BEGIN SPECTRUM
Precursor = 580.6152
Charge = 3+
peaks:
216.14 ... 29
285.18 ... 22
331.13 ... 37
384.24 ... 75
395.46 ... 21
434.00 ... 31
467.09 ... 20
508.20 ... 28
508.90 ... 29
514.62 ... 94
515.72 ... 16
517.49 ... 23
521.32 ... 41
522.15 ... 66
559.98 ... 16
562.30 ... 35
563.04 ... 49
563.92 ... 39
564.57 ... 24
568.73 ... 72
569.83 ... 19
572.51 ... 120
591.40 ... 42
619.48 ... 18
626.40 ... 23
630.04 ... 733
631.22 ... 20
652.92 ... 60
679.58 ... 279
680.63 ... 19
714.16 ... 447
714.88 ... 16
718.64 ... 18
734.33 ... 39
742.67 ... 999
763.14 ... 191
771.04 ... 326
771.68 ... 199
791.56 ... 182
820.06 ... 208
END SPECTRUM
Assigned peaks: 216.14 (b3), 285.18 (b4-H3PO4), 331.13 (y2), 384.24 (b5-H3PO4), 395.46 (y6^2), 508.20 (y8^2), 514.62 (y14-H3PO4^3), 572.51 (y9^2), 630.04 (y10^2), 679.58 (y11^2), 714.16 (y12-H3PO4^2), 734.33 (b14-H3PO4^2), 742.67 (y13-H3PO4^2), 763.14 (y12^2), 771.04 (y14-H3PO4^2), 791.56 (y13^2), 820.06 (y14^2)
Candidate: TGGS[+79.9663]VDQLLEEVTRR
How sure: 0.99
Precursor error: -0.8 ppm
Share of listed intensity explained: 81%
Bonds covered: 9 of 14
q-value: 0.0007

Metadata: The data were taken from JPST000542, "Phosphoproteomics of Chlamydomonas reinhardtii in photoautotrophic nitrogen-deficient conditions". The sample: organism: Chlamydomonas reinhardtii; material: cells; genotype: wild type; medium: photoautotrophic, nitrogen-deficient, air with 5% CO2. The peptides come from proteins digested with trypsin. MS instrument: LTQ Orbitrap. Fragments were measured at unit resolution, so match them within 0.5 m/z.